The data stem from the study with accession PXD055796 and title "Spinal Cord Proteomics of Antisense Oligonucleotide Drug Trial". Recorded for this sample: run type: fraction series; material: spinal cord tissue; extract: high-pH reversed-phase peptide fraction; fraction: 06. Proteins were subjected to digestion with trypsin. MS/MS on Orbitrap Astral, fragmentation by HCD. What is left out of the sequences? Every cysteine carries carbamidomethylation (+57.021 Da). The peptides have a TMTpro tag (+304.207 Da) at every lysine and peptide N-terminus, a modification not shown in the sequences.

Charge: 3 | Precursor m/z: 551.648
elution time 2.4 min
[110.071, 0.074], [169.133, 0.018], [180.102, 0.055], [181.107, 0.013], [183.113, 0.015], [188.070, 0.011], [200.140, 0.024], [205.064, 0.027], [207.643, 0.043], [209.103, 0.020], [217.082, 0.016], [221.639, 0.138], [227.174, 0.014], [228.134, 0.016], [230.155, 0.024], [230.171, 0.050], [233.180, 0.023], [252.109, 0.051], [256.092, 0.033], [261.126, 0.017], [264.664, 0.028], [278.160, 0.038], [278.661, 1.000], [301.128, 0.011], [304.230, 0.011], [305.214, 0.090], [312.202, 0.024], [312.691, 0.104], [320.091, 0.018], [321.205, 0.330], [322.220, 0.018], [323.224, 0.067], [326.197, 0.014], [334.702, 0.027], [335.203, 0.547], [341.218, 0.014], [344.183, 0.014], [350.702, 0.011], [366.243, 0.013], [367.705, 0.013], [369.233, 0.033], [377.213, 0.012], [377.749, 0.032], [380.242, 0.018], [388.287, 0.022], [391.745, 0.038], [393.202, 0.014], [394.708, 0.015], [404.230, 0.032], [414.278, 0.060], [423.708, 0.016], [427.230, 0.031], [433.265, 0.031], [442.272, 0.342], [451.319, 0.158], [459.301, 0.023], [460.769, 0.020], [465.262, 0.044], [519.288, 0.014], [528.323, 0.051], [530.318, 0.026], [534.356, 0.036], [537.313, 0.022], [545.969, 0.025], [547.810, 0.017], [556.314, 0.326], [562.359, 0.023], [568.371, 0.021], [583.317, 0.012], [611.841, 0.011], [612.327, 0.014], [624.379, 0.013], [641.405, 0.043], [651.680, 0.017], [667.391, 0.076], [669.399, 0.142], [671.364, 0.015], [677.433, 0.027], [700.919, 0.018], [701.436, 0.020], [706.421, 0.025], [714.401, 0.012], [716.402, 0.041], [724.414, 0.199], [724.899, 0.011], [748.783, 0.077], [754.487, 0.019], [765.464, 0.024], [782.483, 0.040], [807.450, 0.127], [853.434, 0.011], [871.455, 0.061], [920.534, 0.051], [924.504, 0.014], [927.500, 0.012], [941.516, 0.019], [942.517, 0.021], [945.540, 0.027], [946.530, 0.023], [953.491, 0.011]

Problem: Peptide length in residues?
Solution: It contains 9 residues.

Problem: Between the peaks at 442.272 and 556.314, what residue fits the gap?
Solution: Observed difference: 114.042. Matching residue: asparagine (N). Residue mass: 114.043.

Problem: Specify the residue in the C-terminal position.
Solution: K = lysine.

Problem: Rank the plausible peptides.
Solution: HNLLM[Oxidation]GDTK (99%)

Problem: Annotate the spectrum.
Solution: 110.071 = imm. H | 200.140 = int(NL-28) | 205.064 = int(M[Oxidation]G) | 217.082 = int(DT) | 221.639 = b1(2+) | 227.174 = int(LL) | 228.134 = int(NL) | 261.126 = int(LM[Oxidation]) | 278.661 = b2(2+) | 305.214 = tag ion | 320.091 = int(M[Oxidation]GD) | 326.197 = b3-18(2+) | 335.203 = b3(2+) | 341.218 = int(NLL) | 391.745 = b4(2+) | 414.278 = a1 | 442.272 = b1 | 451.319 = y1 | 465.262 = b5(2+) | 528.323 = a2 | 530.318 = prec-64(3+) | 534.356 = y2-18 | 545.969 = prec-17(3+) | 556.314 = b2 | 641.405 = a3 | 667.391 = y3 | 669.399 = b3 | 724.414 = y4 | 754.487 = a4 | 782.483 = b4 | 807.450 = y5-64 | 853.434 = y5-18 | 871.455 = y5 | 920.534 = y6-64

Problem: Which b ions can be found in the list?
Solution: b1, b2, b3, b4 and b5.